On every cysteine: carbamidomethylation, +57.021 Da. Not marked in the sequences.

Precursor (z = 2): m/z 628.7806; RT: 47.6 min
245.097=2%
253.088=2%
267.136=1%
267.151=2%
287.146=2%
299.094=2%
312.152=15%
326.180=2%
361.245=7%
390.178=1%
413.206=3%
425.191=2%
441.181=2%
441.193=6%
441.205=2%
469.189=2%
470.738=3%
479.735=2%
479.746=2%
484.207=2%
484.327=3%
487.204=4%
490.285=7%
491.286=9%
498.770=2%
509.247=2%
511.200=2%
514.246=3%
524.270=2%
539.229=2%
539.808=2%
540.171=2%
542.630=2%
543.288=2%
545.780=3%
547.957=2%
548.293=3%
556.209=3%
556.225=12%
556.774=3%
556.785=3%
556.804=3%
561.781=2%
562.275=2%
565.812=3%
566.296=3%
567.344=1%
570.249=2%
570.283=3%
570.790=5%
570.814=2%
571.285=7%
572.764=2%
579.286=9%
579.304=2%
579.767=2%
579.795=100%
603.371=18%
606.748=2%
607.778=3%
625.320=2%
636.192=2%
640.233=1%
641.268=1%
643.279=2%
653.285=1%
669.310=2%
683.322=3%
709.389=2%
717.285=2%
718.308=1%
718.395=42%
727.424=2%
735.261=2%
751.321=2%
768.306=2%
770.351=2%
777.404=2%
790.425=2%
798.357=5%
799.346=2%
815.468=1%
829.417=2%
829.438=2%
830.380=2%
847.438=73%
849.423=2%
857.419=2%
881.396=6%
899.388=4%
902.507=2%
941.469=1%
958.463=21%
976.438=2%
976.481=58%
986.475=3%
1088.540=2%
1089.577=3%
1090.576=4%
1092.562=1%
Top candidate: S(+79.97)LEEDLETLK
P(correct): 99%
Chemical formula: C50H86N11O24P | Theoretical neutral mass: 1255.5585 Da | Error: -9.4 ppm | Cleavages seen: 6 of 9 | Protein: Nestin (NES, P48681) | Location: 578-587 | Observed mass: 1255.547 Da | Residues whose order the peaks leave open: S1-L2, T8-K10
Ions assigned: 579.80 parent-H3PO4^2+, 847.44 y7, 976.48 y8, 718.40 y6, 958.46 y8-H2O, 603.37 y5, 312.15 b3-H3PO4, 556.23 b5-H3PO4, 361.25 y3, 490.29 y4, 441.19 b4-H3PO4, 798.36 b7-H3PO4, 487.20 LEED internal, 899.39 b8-H3PO4, 669.31 b6-H3PO4, 479.74 y8-H2O^2+, 636.19 b5-H2O

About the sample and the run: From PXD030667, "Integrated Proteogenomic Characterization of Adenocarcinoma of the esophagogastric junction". Sample from Homo sapiens. Proteogenomic study of adenocarcinoma of the esophagogastric junction (AEG), profiling the proteome and phosphoproteome of tumor tissues and paired normal adjacent tissues from 103 untreated patients. Tumor versus normal differences and proteomic subtypes of tumors were examined. The proteins underwent trypsin digestion. Acquisition was done on autoflex.